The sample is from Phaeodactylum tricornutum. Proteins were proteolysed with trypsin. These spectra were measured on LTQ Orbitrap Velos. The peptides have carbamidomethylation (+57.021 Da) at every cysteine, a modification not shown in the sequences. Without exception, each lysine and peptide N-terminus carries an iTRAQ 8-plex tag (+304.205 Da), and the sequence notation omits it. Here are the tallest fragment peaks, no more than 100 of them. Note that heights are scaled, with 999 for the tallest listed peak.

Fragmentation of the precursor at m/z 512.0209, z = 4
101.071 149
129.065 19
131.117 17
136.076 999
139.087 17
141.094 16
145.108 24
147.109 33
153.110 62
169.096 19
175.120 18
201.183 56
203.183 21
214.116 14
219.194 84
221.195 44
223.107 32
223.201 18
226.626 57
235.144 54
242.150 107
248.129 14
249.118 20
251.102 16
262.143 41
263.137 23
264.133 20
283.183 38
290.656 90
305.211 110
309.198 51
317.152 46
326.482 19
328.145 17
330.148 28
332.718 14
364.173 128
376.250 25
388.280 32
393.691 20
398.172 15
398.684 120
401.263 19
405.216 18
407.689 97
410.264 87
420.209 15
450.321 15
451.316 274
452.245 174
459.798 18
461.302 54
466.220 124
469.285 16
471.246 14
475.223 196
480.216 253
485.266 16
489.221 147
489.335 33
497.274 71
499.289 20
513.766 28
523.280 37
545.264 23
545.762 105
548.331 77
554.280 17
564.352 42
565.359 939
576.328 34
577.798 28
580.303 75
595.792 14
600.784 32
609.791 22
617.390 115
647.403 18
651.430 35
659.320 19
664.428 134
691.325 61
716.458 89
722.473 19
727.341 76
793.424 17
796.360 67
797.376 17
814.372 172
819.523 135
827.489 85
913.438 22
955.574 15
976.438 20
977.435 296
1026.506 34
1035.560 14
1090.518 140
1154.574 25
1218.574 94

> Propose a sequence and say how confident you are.
M[+15.9949]AGM[+15.9949]SYLQYVNK (very high, 99%)

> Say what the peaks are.
101.071: imm. Q, 129.065: internal AG, 136.076: imm. Y, 214.116: internal VN, 223.107: internal SY-28, 235.144: internal YV-28, 242.150: internal LQ, 251.102: internal SY, 263.137: internal YV, 283.183: y2^2, 305.211: intact tag, 332.718: y3^2, 451.316: y1, 452.245: b1, 523.280: b2, 548.331: y2-17, 565.359: y2, 580.303: b3, 647.403: y3-17, 664.428: y3, 727.341: b4, 796.360: b5-18, 814.372: b5, 827.489: y4, 913.438: b6-64, 977.435: b6, 1090.518: b7, 1154.574: b8-64, 1218.574: b8